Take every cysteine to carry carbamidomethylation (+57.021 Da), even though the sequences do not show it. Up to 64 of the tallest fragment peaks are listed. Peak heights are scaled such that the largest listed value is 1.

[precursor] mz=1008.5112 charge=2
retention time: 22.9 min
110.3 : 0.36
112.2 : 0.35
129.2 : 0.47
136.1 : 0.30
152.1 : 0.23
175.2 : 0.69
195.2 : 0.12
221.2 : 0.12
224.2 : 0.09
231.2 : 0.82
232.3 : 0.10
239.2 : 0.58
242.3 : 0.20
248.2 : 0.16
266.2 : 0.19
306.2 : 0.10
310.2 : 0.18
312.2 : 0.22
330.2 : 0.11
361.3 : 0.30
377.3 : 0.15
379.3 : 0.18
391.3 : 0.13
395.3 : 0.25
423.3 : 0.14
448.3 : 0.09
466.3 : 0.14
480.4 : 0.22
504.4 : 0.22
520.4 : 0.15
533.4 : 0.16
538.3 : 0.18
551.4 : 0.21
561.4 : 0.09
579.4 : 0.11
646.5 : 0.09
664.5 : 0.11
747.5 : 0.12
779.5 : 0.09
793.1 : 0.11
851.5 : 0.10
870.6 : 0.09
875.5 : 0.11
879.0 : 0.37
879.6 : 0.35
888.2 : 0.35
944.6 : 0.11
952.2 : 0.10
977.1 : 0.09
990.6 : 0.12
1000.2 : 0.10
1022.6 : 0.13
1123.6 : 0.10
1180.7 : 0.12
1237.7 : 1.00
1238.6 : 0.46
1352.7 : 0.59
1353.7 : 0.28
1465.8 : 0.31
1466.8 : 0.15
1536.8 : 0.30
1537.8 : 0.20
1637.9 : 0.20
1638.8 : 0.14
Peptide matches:
1. IKHTAIDGGTFQNEITDR [near certain, 99%]
PTMs: none; Formula: C86H138N26O30; Theoretical neutral mass: 2015.0072 Da; Mass error: +0.3 ppm; Cleavages seen: 15 of 17; Source protein: Alkyl hydroperoxide reductase subunit F (ahpF, P35340); Neutral mass: 2015.008 Da
Peak identities: {"110.3": "immonium H", "175.2": "y1", "224.2": "b2-H2O", "242.3": "b2", "361.3": "b3-H2O", "379.3": "b3", "391.3": "y3", "480.4": "b4", "504.4": "y4", "533.4": "b5-H2O", "551.4": "b5", "646.5": "b6-H2O", "664.5": "b6", "747.5": "y6", "779.5": "b7", "875.5": "y7", "879.0": "y16-H2O 2+", "888.2": "y16 2+", "952.2": "y17 2+", "1022.6": "y8", "1123.6": "y9", "1180.7": "y10", "1237.7": "y11", "1238.6": "y11 iso1", "1352.7": "y12", "1353.7": "y12 iso1", "1465.8": "y13", "1466.8": "y13 iso1", "1536.8": "y14", "1537.8": "y14 iso1", "1637.9": "y15", "1638.8": "y15 iso1"}

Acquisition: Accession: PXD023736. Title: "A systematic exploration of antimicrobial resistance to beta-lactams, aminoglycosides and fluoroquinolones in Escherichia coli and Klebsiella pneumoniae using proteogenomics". The biological source of the sample is Escherichia coli. Experimental condition: material: cell pellet; medium: Mueller-Hinton II broth; time: overnight culture. The peptides result from digestion with trypsin. Measured on Orbitrap Fusion Lumos (HCD). Fragment m/z values are accurate only to about 0.5.